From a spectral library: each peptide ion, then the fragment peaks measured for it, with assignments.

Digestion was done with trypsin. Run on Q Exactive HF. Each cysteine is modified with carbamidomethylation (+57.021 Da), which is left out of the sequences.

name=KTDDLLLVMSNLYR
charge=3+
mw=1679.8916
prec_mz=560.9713
m/z | 相対強度 | 帰属
120.081 | 32.8 | 
129.102 | 21.6 | 
130.066 | 8.6 | 
130.086 | 8.2 | 
136.076 | 100.0 | immonium Y
147.113 | 10.6 | 
157.133 | 11.8 | 
173.129 | 81.1 | 
175.120 | 29.7 | y1+
185.129 | 15.7 | 
185.165 | 11.3 | internal LV-CO
192.103 | 17.6 | 
201.125 | 13.4 | 
203.124 | 7.6 | 
213.160 | 7.0 | internal LV
215.138 | 11.4 | 
217.082 | 9.4 | internal TD
218.150 | 11.1 | 
230.077 | 8.3 | 
233.166 | 9.3 | 
237.124 | 18.0 | 
249.161 | 7.3 | 
302.880 | 6.5 | 
312.178 | 46.6 | 
338.183 | 11.8 | y2+
451.261 | 9.1 | 
457.236 | 8.4 | 
563.275 | 6.3 | 
565.309 | 15.4 | y4+
573.290 | 23.3 | b5+
603.313 | 8.7 | 
611.308 | 8.3 | 
634.345 | 7.8 | 
652.344 | 67.1 | y5+
668.365 | 9.1 | b6-H2O+
686.369 | 42.2 | b6+
724.417 | 8.7 | 
740.369 | 8.8 | 
783.385 | 67.9 | y6+
799.460 | 32.3 | b7+
882.455 | 29.4 | y7+
898.529 | 10.9 | b8+
954.470 | 15.0 | 
995.537 | 12.8 | y8+
1067.532 | 9.7 | 
Posterior probability: 99%

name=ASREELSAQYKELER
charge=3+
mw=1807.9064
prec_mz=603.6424
m/z | 相対強度 | 帰属
120.081 | 16.1 | 
129.103 | 96.9 | 
136.076 | 100.0 | immonium Y
143.118 | 29.4 | 
147.114 | 17.4 | 
164.992 | 12.5 | 
175.120 | 87.6 | y1+
233.132 | 16.8 | 
288.201 | 19.7 | 
304.164 | 13.3 | y2+
337.697 | 19.1 | y5++
357.667 | 12.7 | 
387.193 | 19.5 | b7++
417.247 | 36.2 | y3+
441.336 | 15.0 | 
474.743 | 15.0 | y7-NH3++
475.243 | 18.6 | 
478.224 | 12.6 | b9-NH3++
522.754 | 72.0 | 
523.248 | 31.2 | 
546.291 | 99.8 | y4+
562.284 | 21.9 | 
573.263 | 19.1 | b5+
594.823 | 17.6 | 
597.973 | 39.3 | parent-NH3+++
674.386 | 79.1 | y5+
686.346 | 26.3 | b6+
755.367 | 20.0 | b7-H2O+
773.378 | 46.2 | b7+
803.393 | 20.5 | 
837.452 | 87.6 | y6+
844.421 | 52.0 | b8+
845.414 | 33.9 | 
860.413 | 35.1 | 
901.480 | 18.2 | 
917.440 | 19.6 | 
918.461 | 15.1 | 
944.486 | 23.3 | a9+
947.430 | 78.2 | 
948.475 | 21.7 | y7-NH3+
965.511 | 28.0 | y7+
972.469 | 66.0 | b9+
973.492 | 18.6 | 
991.494 | 15.6 | 
1036.547 | 26.2 | y8+
1107.559 | 22.0 | 
1135.548 | 24.0 | b10+
1643.402 | 17.0 | 
Posterior probability: 99%

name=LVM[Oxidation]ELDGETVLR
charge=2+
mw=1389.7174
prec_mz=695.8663
m/z | 相対強度 | 帰属
120.081 | 64.2 | 
129.102 | 65.3 | 
130.065 | 11.3 | 
130.087 | 14.2 | 
136.076 | 100.0 | 
147.045 | 11.7 | 
147.114 | 20.9 | 
152.891 | 9.9 | 
157.134 | 18.0 | 
175.119 | 43.0 | y1+
179.351 | 10.4 | 
185.166 | 85.9 | a2+
187.071 | 13.1 | internal GE
213.160 | 53.7 | b2+
217.084 | 14.6 | 
218.304 | 12.5 | 
228.135 | 16.6 | 
243.135 | 13.0 | internal EL
244.096 | 10.9 | 
249.124 | 15.6 | 
272.173 | 23.2 | 
402.246 | 19.1 | 
514.288 | 13.5 | 
516.279 | 86.7 | y9++
638.319 | 11.1 | 
674.385 | 33.0 | y6+
775.912 | 12.7 | 
789.417 | 37.0 | y7+
902.494 | 31.5 | y8+
951.482 | 25.8 | 
990.474 | 15.3 | 
1031.542 | 36.6 | y9+
1114.575 | 29.7 | y10-CH4SO+
1178.579 | 28.6 | y10+
Posterior probability: 99%